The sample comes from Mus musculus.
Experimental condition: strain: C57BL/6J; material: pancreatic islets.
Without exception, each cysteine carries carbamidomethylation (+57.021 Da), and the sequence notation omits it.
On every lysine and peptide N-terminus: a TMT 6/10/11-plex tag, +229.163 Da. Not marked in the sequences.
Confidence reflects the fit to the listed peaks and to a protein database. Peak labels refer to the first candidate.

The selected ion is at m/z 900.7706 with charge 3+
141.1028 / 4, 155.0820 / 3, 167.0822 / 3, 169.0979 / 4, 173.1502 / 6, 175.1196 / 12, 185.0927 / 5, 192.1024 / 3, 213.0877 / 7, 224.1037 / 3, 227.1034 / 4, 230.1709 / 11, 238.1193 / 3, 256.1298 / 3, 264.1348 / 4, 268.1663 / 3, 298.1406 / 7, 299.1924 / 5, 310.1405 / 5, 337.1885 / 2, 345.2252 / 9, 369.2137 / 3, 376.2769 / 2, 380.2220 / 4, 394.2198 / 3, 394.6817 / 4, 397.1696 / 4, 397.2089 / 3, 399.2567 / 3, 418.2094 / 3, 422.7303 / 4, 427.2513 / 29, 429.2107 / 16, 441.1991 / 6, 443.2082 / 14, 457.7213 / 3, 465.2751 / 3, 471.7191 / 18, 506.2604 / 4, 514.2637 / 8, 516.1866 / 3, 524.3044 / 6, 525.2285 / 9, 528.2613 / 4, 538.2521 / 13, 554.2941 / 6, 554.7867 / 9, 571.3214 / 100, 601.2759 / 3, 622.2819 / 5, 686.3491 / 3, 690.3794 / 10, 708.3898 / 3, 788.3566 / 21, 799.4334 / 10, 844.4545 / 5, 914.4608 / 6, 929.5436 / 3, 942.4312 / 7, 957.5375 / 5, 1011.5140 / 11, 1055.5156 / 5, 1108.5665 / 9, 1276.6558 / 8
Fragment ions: 141.1028 (internal PA-CO); 155.0820 (internal PG); 167.0822 (internal SP-H2O); 169.0979 (internal PA); 175.1196 (y1); 185.0927 (internal SP); 213.0877 (internal PD); 227.1034 (internal PE); 230.1709 (whole tag); 238.1193 (internal ASP-H2O); 256.1298 (internal ASP); 268.1663 (internal PGL); 298.1406 (internal PEA); 310.1405 (internal PPD); 345.2252 (y3); 369.2137 (internal IASP); 397.1696 (b1); 397.2089 (internal PEAV); 427.2513 (b2-H3PO4); 441.1991 (internal PDLD); 506.2604 (y9²⁺); 516.1866 (internal PPS(ph)PG); 524.3044 (b3-H3PO4); 525.2285 (b2); 538.2521 (internal PPDLD); 554.2941 (y5-NH3); 554.7867 (y10²⁺); 571.3214 (y5); 622.2819 (b3); 686.3491 (y6); 788.3566 (b5-H3PO4); 799.4334 (y7); 914.4608 (y8); 942.4312 (b7-H3PO4); 1011.5140 (y9); 1055.5156 (b8-H3PO4); 1108.5665 (y10); 1276.6558 (y12)
Interpretation: S(ph)QPPS(ph)PGLIASPAPPDLDPEAVR - 99%
Theoretical neutral mass: 2699.2812 Da | Precursor mass error: +3.3 ppm | Explained intensity: 73% | Protein's organism: Mus musculus | Precursor neutral mass: 2699.290 Da